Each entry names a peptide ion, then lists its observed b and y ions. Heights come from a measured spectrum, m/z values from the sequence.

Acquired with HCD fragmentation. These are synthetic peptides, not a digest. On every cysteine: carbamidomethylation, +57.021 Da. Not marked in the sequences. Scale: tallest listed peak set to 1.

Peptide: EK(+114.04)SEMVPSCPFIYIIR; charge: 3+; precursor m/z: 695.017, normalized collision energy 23
175.1190: 0.030 <y1>
288.2030: 0.020 <y2>
372.1878: 0.030 <b2>
401.2871: 0.020 <y3>
409.6893: 0.010 <b6 2+>
458.2157: 0.030 <b7 2+>
461.2815: 0.340 <y7 2+>
541.2968: 0.120 <y8 2+>
564.3504: 0.110 <y4>
581.7470: 0.070 <b9 2+>
633.3392: 1.000 <y10 2+>
677.4344: 0.050 <y5>
682.8734: 0.040 <y11 2+>
719.3029: 0.100 <b5>
818.3713: 0.670 <b6>
824.5029: 0.040 <y6>
921.5557: 0.640 <y7>
1002.4561: 0.050 <b8>
1081.5863: 0.050 <y8>
1162.4867: 0.110 <b9>
1168.6183: 0.050 <y9>
1265.6711: 0.130 <y10>

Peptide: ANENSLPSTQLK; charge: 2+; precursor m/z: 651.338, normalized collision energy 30
147.1128: 0.050 <y1>
186.0873: 0.180 <b2>
260.1969: 0.030 <y2>
315.1299: 0.070 <b3>
337.1976: 0.020 <y6 2+>
388.2554: 0.030 <y3>
429.1729: 0.020 <b4>
489.3031: 0.030 <y4>
494.2771: 0.020 <y9 2+>
516.2049: 0.030 <b5>
576.3351: 0.040 <y5>
629.2889: 0.020 <b6>
673.3879: 1.000 <y6>
786.4720: 0.180 <y7>
873.5040: 0.160 <y8>
987.5469: 0.150 <y9>
1116.5895: 0.050 <y10>

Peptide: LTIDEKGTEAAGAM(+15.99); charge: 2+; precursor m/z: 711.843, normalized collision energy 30
166.0532: 1.000 <y1>
215.1390: 0.170 <b2>
237.0903: 0.330 <y2>
294.1118: 0.330 <y3>
365.1489: 0.200 <y4>
436.1860: 0.070 <y5>
443.2500: 0.050 <b4>
529.7719: 0.020 <b10 2+>
572.2926: 0.050 <b5>
593.8011: 0.030 <b12 2+>
700.3876: 0.040 <b6>
723.2978: 0.020 <y8>
757.4091: 0.020 <b7>
851.3928: 0.040 <y9>
858.4567: 0.030 <b8>
980.4354: 0.050 <y10>
987.4993: 0.050 <b9>
1058.5364: 0.070 <b10>
1095.4623: 0.110 <y11>
1129.5735: 0.100 <b11>
1186.5950: 0.070 <b12>
1208.5464: 0.110 <y12>
1257.6321: 0.110 <b13>
1309.5940: 0.020 <y13>

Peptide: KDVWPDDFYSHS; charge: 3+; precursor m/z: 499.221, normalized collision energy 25
106.0499: 0.250 <y1>
243.1088: 0.310 <y2>
244.1292: 0.110 <b2>
247.1057: 0.100 <y4 2+>
265.1421: 0.080 <b4 2+>
313.6685: 0.050 <b5 2+>
320.6399: 0.230 <y5 2+>
330.1408: 0.420 <y3>
343.1976: 0.670 <b3>
371.1819: 0.070 <b6 2+>
378.1534: 0.140 <y6 2+>
428.6954: 0.060 <b7 2+>
484.1932: 0.540 <y8 2+>
493.2041: 1.000 <y4>
529.2769: 0.990 <b4>
577.2329: 0.060 <y9 2+>
640.2725: 0.370 <y5>
741.3566: 0.140 <b6>
755.2995: 0.390 <y6>
856.3835: 0.510 <b7>
870.3264: 0.200 <y7>
967.3792: 0.050 <y8>
1003.4520: 0.070 <b8>

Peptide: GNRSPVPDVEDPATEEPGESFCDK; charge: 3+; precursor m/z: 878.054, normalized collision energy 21
262.1397: 0.038 <y2>
415.2048: 0.019 <b4>
422.1704: 0.057 <y3>
461.7407: 0.113 <b9 2+>
470.1975: 0.321 <y8 2+>
526.2620: 0.094 <b10 2+>
534.7188: 0.038 <y9 2+>
569.2388: 0.038 <y4>
583.7755: 0.302 <b11 2+>
611.3260: 0.547 <b6>
632.3018: 0.076 <b12 2+>
649.7639: 0.057 <y11 2+>
656.2708: 0.132 <y5>
667.8204: 0.226 <b13 2+>
718.3442: 0.245 <b14 2+>
733.8088: 0.698 <y13 2+>
782.8655: 0.264 <b15 2+>
791.3223: 0.151 <y14 2+>
823.4057: 0.057 <b8>
842.3349: 0.057 <y7>
847.3868: 0.943 <b16 2+>
855.8436: 0.038 <y15 2+>
895.9132: 0.038 <b17 2+>
922.4741: 0.076 <b9>
924.4240: 0.019 <b18 2+>
939.3876: 1.000 <y8>
988.9453: 0.076 <b19 2+>
1011.4177: 0.264 <y18 2+>
1032.4613: 0.038 <b20 2+>
1051.5167: 0.132 <b10>
1068.4303: 0.245 <y9>
1166.5437: 0.377 <b11>
1197.4729: 0.151 <y10>
1298.5205: 0.132 <y11>
1334.6335: 0.057 <b13>
1369.5576: 0.038 <y12>
1466.6104: 0.151 <y13>
1564.7238: 0.019 <b15>
1581.6373: 0.038 <y14>
1693.7664: 0.057 <b16>

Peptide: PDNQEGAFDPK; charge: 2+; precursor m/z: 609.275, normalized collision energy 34
147.1128: 0.130 <y1>
213.0870: 0.140 <b2>
244.1656: 1.000 <y2>
327.1299: 0.110 <b3>
359.1925: 0.020 <y3>
455.1885: 0.100 <b4>
506.2609: 0.030 <y4>
577.2980: 0.020 <y5>
584.2311: 0.060 <b5>
634.3195: 0.100 <y6>
641.2526: 0.010 <b6>
712.2897: 0.020 <b7>
763.3621: 0.060 <y7>
859.3581: 0.010 <b8>
891.4207: 0.010 <y8>
974.3850: 0.060 <b9>
1005.4636: 0.040 <y9>
1120.4906: 0.040 <y10>

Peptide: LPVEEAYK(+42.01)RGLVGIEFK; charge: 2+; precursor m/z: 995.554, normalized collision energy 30
147.1128: 0.550 <y1>
211.1441: 0.390 <b2>
294.1812: 1.000 <y2>
310.2125: 0.070 <b3>
423.2238: 0.420 <y3>
439.2551: 0.170 <b4>
536.3079: 0.070 <y4>
568.2977: 0.080 <b5>
593.3293: 0.980 <y5>
639.3348: 0.160 <b6>
649.8588: 0.130 <b11 2+>
692.3978: 0.280 <y6>
699.3930: 0.160 <b12 2+>
727.9037: 0.290 <b13 2+>
776.4301: 0.060 <y13 2+>
784.4457: 0.060 <b14 2+>
840.9514: 0.190 <y14 2+>
848.9670: 0.240 <b15 2+>
862.5033: 0.060 <y8>
890.4856: 0.070 <y15 2+>
939.0120: 0.570 <y16 2+>
1018.6044: 0.180 <y9>
1128.6047: 0.070 <b9>
1185.6262: 0.070 <b10>
1188.7100: 0.210 <y10>
1298.7103: 0.260 <b11>
1351.7732: 0.150 <y11>
1397.7787: 0.400 <b12>
1422.8103: 0.210 <y12>
1454.8002: 0.150 <b13>
1551.8529: 0.070 <y13>
1567.8843: 0.220 <b14>
1680.8955: 0.070 <y14>
1696.9269: 0.180 <b15>
1779.9640: 0.070 <y15>

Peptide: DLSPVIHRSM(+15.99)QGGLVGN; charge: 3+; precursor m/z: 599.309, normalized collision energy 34
133.0608: 1.000 <y1>
190.0822: 0.750 <y2>
229.1183: 0.300 <b2>
289.1506: 0.090 <y3>
316.1503: 0.120 <b3>
413.2031: 0.040 <b4>
512.2715: 0.080 <b5>
576.7952: 0.030 <b10 2+>
625.3555: 0.030 <b6>
640.8244: 0.120 <b11 2+>
669.3351: 0.040 <b12 2+>
697.8459: 0.520 <b13 2+>
740.8881: 0.260 <y14 2+>
754.3879: 0.460 <b14 2+>
762.4145: 0.020 <b7>
784.4041: 0.040 <y15 2+>
803.9221: 0.090 <b15 2+>
832.4329: 0.050 <b16 2+>
918.5156: 0.020 <b8>

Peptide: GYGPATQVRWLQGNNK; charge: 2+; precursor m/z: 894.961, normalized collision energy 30
147.1128: 0.073 <y1>
221.0921: 0.073 <b2>
261.1557: 0.329 <y2>
278.1135: 0.134 <b3>
375.1987: 0.061 <y3>
432.2201: 0.561 <y4>
446.2034: 0.049 <b5>
560.2787: 0.256 <y5>
621.8387: 0.049 <y10 2+>
672.3625: 0.061 <y11 2+>
673.3628: 0.134 <y6>
756.4075: 0.585 <y13 2+>
784.9182: 1.000 <y14 2+>
821.9079: 0.073 <b15 2+>
859.4421: 0.122 <y7>
866.4499: 0.110 <y15 2+>
930.4792: 0.146 <b9>
1015.5432: 0.207 <y8>
1114.6116: 0.146 <y9>
1116.5585: 0.073 <b10>
1229.6426: 0.366 <b11>
1242.6702: 0.146 <y10>
1343.7179: 0.171 <y11>
1357.7012: 0.366 <b12>
1414.7227: 0.122 <b13>
1528.7655: 0.159 <b14>

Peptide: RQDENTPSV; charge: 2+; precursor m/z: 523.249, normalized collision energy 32
118.0863: 0.060 <y1>
205.1183: 0.120 <y2>
285.1670: 0.030 <b2>
302.1711: 0.700 <y3>
322.1433: 0.010 <b5 2+>
372.6672: 0.090 <b6 2+>
400.1939: 0.090 <b3>
403.2187: 0.040 <y4>
464.7096: 0.010 <b8 2+>
529.2365: 0.110 <b4>
643.2794: 0.350 <b5>
744.3271: 1.000 <b6>
928.4119: 0.110 <b8>

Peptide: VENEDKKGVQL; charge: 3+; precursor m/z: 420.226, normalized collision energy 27
132.1019: 0.190 <y1>
229.1183: 0.200 <b2>
260.1605: 0.050 <y2>
336.7238: 0.030 <y6 2+>
343.1612: 0.030 <b3>
394.2372: 0.030 <y7 2+>
450.7247: 0.030 <b8 2+>
458.7585: 0.030 <y8 2+>
472.2038: 0.030 <b4>
500.2589: 0.020 <b9 2+>
515.7800: 0.430 <y9 2+>
544.3453: 0.030 <y5>
564.2882: 0.050 <b10 2+>
580.3013: 1.000 <y10 2+>
587.2308: 0.030 <b5>
672.4403: 0.040 <y6>
787.4672: 0.050 <y7>
900.4421: 0.070 <b8>
916.5098: 0.030 <y8>